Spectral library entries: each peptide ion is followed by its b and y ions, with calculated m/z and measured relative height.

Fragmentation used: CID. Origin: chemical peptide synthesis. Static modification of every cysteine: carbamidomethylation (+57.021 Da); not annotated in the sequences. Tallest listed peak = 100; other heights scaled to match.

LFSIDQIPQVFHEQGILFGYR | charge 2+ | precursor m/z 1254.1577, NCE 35
1690.870 : 100 "y14"
1366.690 : 25 "y11"
845.939 : 19 "y14^2"
1219.622 : 19 "y10"
1082.563 : 14 "y9"
953.520 : 11 "y8"
966.510 : 10 "y16^2"
825.462 : 8 "y7"
1124.081 : 8 "y19^2"
817.445 : 7 "b7"
655.356 : 6 "y5"
1465.759 : 6 "y12"
1141.625 : 5 "b10"
1425.753 : 5 "b12"
1852.959 : 5 "b16"
542.272 : 4 "y4"
704.361 : 4 "b6"
902.481 : 4 "y15^2"
1024.023 : 4 "y17^2"
1080.565 : 4 "y18^2"
1682.854 : 4 "b14"
1167.102 : 3 "b20^2"
1197.616 : 3 "y20^2"
1554.795 : 3 "b13"
1803.954 : 3 "y15"
395.204 : 2 "y3"
870.441 : 2 "b15^2"
1057.059 : 2 "b18^2"
1288.694 : 2 "b11"
1593.817 : 2 "y13"
1739.875 : 2 "b15"
1966.043 : 2 "b17"
713.380 : 1 "b12^2"
733.383 : 1 "y12^2"
768.440 : 1 "y6"
926.983 : 1 "b16^2"
983.525 : 1 "b17^2"

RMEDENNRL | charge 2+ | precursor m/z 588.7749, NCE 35
532.218 : 100 "b4"
645.331 : 31 "y5"
523.228 : 18 "b8^2"
516.289 : 7 "y4"
661.261 : 6 "b5"
417.191 : 5 "b3"
760.358 : 4 "y6"
775.304 : 3 "b6"
889.401 : 3 "y7"
1020.441 : 3 "y8"
288.203 : 1 "y2"

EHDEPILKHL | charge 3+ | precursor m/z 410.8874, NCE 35
361.161 : 100 "b6^2"
482.777 : 77 "y8^2"
550.280 : 66 "b9^2"
510.340 : 35 "y4"
511.178 : 23 "b4"
132.102 : 20 "y1"
382.136 : 19 "b3"
551.306 : 17 "y9^2"
397.256 : 15 "y3"
425.263 : 15 "y7^2"
269.161 : 13 "y2"
256.093 : 12 "b4^2"
267.109 : 10 "b2"
608.231 : 7 "b5"
304.619 : 6 "b5^2"
481.751 : 5 "b8^2"
199.132 : 4 "y3^2"
312.216 : 3 "y5^2"
623.424 : 3 "y5"
721.315 : 3 "b6"
417.703 : 2 "b7^2"
720.477 : 2 "y6"
134.058 : 1 "b2^2"

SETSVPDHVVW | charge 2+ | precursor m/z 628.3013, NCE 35
752.373 : 100 "y6"
1051.505 : 79 "b10"
205.097 : 19 "y1"
504.230 : 18 "b5"
520.264 : 9 "y9^2"
526.256 : 9 "b10^2"
1039.521 : 9 "y9"
952.437 : 8 "b9"
476.722 : 6 "b9^2"
304.166 : 5 "y2"
851.441 : 5 "y7"
938.473 : 5 "y8"
217.082 : 4 "b2"
318.130 : 4 "b3"
601.283 : 2 "b6"
405.162 : 1 "b4"
540.293 : 1 "y4"

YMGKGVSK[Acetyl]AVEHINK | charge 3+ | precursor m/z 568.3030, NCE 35
704.899 : 100 "y13^2"
770.419 : 21 "y14^2"
778.898 : 16 "b14^2"
612.341 : 15 "y11^2"
640.341 : 15 "y5"
739.410 : 12 "y6"
665.335 : 10 "b12^2"
511.299 : 9 "y4"
810.447 : 9 "y7"
721.877 : 6 "b13^2"
482.750 : 5 "b9^2"
534.296 : 5 "y9^2"
964.492 : 5 "b9"
261.156 : 4 "y2"
295.111 : 4 "b2"
370.208 : 3 "y6^2"
374.240 : 3 "y3"
405.727 : 3 "y7^2"
447.231 : 3 "b8^2"
532.284 : 3 "b10^2"
636.317 : 3 "b6"
676.388 : 3 "y12^2"
893.455 : 3 "b8"
352.133 : 2 "b3"
480.228 : 2 "b4"
490.780 : 2 "y8^2"
723.349 : 2 "b7"
362.178 : 1 "b7^2"
583.830 : 1 "y10^2"
1063.560 : 1 "b10"
1067.584 : 1 "y9"
1192.603 : 1 "b11"

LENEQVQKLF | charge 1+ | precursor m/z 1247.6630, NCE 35
1082.584 : 100 "b9"
969.500 : 14 "b8"
713.346 : 13 "b6"
841.405 : 9 "b7"
1005.536 : 7 "y8"
614.278 : 4 "b5"
535.324 : 3 "y4"
634.392 : 3 "y5"
762.451 : 3 "y6"
486.219 : 2 "b4"
407.265 : 1 "y3"
891.493 : 1 "y7"